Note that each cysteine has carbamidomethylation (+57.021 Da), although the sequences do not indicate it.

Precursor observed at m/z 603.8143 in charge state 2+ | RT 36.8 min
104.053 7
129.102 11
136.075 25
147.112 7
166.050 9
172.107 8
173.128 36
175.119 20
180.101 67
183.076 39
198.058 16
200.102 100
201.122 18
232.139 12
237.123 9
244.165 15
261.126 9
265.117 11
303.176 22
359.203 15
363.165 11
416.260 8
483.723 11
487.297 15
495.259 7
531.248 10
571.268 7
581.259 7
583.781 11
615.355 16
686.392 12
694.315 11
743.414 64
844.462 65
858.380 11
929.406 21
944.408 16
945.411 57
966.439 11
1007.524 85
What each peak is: y1+ (175.12); y2+ (232.14); y3+ (303.18); y4+ (416.26); y5+ (487.30); y6+ (615.36); y7+ (686.39); y8+ (743.41); y9+ (844.46); y10+ (1007.52); b2+ (200.10); b3+ (363.17); y10-H2O++ (495.26); b2-NH3+ (183.08); a2+ (172.11); internal-YT-CO (237.12); internal-YT (265.12); imm Y (136.08)
Candidate: AQYTGAQAIAGR
ID confidence: 0.99
Competing matches: -
Modifications: none
Monoisotopic mass: 1205.6153 Da
Intensity explained: 58%
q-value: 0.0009
Organism: Marchantia polymorpha
Neutral mass: 1205.614 Da
Peptide ends: one end was not made by the enzyme

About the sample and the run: Source organism: Marchantia polymorpha. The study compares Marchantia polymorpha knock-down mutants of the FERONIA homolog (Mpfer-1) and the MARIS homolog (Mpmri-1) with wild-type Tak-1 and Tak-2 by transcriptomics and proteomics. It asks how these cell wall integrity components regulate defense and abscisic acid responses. The sample: run type: fraction series; material: thallus with rhizoids; pooled conditions: Tak-1, Tak-2, Mpfer-1, Mpmri-1; extract: strong cation exchange fractionation; fraction: SCX fraction 6. Protein digestion was performed with trypsin. Peptides were fragmented with HCD and the spectra were recorded on Q Exactive Plus.